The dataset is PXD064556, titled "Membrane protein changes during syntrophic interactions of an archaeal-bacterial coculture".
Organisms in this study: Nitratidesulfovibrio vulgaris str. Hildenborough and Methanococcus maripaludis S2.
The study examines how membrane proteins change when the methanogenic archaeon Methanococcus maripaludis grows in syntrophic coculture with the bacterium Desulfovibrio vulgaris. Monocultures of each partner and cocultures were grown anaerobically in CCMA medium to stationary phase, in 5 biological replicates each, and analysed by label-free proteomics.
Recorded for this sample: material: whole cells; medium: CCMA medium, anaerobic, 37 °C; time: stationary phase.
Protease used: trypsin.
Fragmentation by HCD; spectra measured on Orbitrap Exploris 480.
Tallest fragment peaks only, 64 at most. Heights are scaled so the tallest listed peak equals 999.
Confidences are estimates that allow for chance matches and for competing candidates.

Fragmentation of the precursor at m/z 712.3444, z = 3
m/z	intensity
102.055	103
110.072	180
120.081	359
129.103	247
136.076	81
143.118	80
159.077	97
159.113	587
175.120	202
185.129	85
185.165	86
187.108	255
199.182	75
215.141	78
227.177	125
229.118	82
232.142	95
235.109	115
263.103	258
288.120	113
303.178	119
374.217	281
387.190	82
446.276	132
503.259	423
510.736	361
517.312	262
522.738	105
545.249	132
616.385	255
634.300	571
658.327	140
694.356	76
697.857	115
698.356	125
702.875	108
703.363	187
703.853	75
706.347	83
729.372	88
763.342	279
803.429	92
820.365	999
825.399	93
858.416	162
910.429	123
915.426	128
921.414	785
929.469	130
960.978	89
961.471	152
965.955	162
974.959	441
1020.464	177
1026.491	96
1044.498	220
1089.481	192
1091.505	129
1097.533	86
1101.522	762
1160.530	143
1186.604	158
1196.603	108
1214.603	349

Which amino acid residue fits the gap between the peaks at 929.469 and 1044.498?
The spacing of 115.029 matches aspartate (D), whose residue mass is 115.027.

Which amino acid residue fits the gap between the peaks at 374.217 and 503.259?
The residue matching the gap of 129.042 is glutamate (E), residue mass 129.043.

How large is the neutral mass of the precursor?
Applying (m/z − 1.00728) × 3 yields 2134.011 Da.

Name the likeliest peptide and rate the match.
SVEAVRESADGLTGEMEAAGR (prob. 99%)

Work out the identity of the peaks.
820.37,y8
921.41,y9
1101.52,b11
159.11,a2
634.30,y6
974.96,y19²⁺
503.26,y5
1214.60,b12
374.22,y4
763.34,y7
187.11,b2
1044.50,b10
175.12,y1
965.96,y19-H2O²⁺
1186.60,a12
658.33,b13²⁺
929.47,b9
910.43,y18²⁺
303.18,y3
288.12,int(ESA)
1196.60,b12-H2O
102.06,E immonium
159.08,int(SA)
1026.49,b10-H2O
232.14,y2
229.12,int(VE)
387.19,b4
215.14,int(LT)

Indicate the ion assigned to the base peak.
It is y8 at m/z 820.365: the last 8 residues (GEMEAAGR), charge 1+.

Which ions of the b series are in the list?
b2, b4, b9, b10, b11, b12 and b13.